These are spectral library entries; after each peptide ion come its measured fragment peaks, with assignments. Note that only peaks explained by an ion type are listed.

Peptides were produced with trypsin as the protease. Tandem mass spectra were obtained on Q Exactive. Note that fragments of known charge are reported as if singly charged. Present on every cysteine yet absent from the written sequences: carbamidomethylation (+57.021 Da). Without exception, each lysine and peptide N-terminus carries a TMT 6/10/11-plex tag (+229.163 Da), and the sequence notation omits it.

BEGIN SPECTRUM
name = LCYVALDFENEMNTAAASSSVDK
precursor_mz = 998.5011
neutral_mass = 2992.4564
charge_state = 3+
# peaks
[1583.76] 8 b11
[1064.57] 30 b7
[922.51] 8 y7
[851.47] 11 y6
[836.46] 28 b5
[765.42] 26 b4
[677.41] 9 y4
[666.35] 11 b3
[491.30] 15 y2
[376.28] 81 y1
[343.25] 16 b1
[230.17] 100 tag ion
[136.08] 35 immonium Y
[120.08] 85 immonium F
END SPECTRUM
Probability correct: 0.90